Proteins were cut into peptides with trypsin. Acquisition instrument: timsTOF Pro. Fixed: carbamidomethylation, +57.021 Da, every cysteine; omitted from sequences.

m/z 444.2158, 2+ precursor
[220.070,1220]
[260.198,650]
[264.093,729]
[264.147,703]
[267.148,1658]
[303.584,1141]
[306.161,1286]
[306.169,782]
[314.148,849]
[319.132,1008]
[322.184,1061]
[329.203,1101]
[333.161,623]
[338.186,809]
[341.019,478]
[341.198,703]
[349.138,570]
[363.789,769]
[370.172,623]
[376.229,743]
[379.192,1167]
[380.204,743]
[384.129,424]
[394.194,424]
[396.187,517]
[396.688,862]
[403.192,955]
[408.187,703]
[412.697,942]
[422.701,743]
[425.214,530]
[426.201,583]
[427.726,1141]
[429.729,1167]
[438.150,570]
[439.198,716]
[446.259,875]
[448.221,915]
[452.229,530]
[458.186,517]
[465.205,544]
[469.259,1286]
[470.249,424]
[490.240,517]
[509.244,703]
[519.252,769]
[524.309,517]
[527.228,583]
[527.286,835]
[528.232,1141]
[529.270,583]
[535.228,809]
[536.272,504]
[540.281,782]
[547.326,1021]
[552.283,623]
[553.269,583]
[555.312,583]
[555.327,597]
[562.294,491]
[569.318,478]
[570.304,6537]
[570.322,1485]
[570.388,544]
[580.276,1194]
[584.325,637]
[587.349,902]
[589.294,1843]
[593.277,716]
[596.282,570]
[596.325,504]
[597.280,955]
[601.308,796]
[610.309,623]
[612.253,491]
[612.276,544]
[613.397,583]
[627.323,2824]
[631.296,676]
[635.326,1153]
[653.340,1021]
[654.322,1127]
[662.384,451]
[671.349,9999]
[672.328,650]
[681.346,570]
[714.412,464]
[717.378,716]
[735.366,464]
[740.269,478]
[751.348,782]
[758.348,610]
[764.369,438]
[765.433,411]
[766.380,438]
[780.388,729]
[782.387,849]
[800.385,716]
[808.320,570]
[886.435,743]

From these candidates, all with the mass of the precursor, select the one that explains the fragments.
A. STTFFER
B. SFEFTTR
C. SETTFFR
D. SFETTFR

Answer C: SETTFFR. Matched b and y ions stand at 1 for A, 2 for B, 5 for C and 3 for D.

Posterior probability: 99%
Interpreted peaks: 322.18 -> y2 | 452.23 -> y3-17 | 469.26 -> y3 | 552.28 -> y4-18 | 553.27 -> y4-17 | 570.30 -> y4 | 653.34 -> y5-18 | 654.32 -> y5-17 | 671.35 -> y5 | 782.39 -> y6-18 | 800.39 -> y6